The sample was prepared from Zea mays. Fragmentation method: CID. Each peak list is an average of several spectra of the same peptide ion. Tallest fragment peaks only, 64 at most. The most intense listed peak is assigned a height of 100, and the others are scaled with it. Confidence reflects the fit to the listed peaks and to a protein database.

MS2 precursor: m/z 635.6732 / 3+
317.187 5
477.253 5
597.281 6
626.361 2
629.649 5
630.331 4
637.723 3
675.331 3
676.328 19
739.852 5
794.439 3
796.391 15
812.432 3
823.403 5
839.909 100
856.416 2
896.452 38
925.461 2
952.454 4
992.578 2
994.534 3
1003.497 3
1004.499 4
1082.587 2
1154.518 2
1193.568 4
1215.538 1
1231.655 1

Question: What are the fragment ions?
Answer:
839.909,y14 2+
896.452,y15 2+
676.328,y6
796.391,y13 2+
597.281,y10 2+
317.187,y3
629.649,prec-H2O 3+
739.852,y12 2+
823.403,y7
1193.568,y10
675.331,y11 2+
1082.587,b9

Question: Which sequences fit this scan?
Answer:
1) ILSLERPLC[Carbamidomethyl]FPDFAAR, probability 0.99

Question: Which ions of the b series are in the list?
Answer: b9.

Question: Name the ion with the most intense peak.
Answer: You are looking at y14 2+ at m/z 839.909, which corresponds to the last 14 residues (SLERPLCFPDFAAR), charge 2+.

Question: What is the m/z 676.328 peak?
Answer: m/z 676.328 is assigned as y6, that is, the last 6 residues (PDFAAR), charge 1+.

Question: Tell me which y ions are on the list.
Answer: y3, y6, y7, y10, y11, y12, y13, y14 and y15.